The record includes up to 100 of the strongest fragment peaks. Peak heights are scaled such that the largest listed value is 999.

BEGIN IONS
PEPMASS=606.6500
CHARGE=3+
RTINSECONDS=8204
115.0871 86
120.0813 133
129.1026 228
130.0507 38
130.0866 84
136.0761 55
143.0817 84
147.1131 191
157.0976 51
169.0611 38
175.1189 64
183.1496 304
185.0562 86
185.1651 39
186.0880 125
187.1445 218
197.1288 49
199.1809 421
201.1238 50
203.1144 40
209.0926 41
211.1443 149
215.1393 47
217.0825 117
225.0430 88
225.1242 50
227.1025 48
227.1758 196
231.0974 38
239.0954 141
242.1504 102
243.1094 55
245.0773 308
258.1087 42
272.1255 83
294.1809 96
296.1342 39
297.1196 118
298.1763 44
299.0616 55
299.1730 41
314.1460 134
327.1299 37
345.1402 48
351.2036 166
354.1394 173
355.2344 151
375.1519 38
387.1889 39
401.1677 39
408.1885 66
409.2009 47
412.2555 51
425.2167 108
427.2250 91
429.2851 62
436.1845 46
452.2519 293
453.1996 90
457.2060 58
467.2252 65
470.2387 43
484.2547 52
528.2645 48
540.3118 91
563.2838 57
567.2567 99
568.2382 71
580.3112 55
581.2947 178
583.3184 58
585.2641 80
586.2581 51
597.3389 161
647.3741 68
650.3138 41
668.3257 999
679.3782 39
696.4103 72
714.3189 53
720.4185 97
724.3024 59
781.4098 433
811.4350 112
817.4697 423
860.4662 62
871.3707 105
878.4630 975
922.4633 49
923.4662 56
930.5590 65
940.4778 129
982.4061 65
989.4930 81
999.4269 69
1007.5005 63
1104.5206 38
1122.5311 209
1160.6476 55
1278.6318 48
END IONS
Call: IIQGQGVDEPLSETGFK
Estimated probability: 99%
Not ruled out: none found
PTMs: none
Elemental formula: C80H128N20O28
Calculated mass: 1816.9207 Da
Explained intensity: 67%
Source protein: Fructose-2,6-bisphosphatase TIGAR (TIGAR, Q9NQ88)
Protein positions: 21-37
Residues the ladder does not order: none
Peak identities:
668.3257 y6
878.4630 y8
781.4098 y7
199.1809 a2
245.0773 internal DE
183.1496 internal PL-CO
452.2519 y4
129.1026 y1-H2O
1122.5311 y10
227.1758 b2
147.1131 y1
581.2947 y5
351.2036 y3
597.3389 b6
355.2344 b3
211.1443 internal PL
314.1460 internal QGQ
120.0813 imm(F)
940.4778 b9
186.0880 internal QG
217.0825 internal SE
811.4350 b8
242.1504 internal IQ
294.1809 y2
540.3118 b5
130.0866 y1-NH3
272.1255 internal GVD
989.4930 y9-H2O
696.4103 b7
1007.5005 y9
563.2838 y5-H2O
923.4662 b9-H2O isotope
580.3112 b6-NH3
243.1094 internal GQG
157.0976 internal GV
412.2555 b4
201.1238 internal LS
922.4633 b9-H2O
1278.6318 y12
227.1025 internal EP
528.2645 internal PLSET
298.1763 internal PLS
299.1730 internal IQG
650.3138 y6-H2O
209.0926 internal EP-H2O
401.1677 internal GVDE
679.3782 b7-NH3
1104.5206 y10-H2O
231.0974 internal ET
375.1519 internal SETG

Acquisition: The sample was prepared from Homo sapiens. Conditions of this sample: strain: HEK293T; material: cells; method: Q Exactive, data-dependent MS/MS. The proteins underwent trypsin digestion. MS/MS fragmentation: HCD.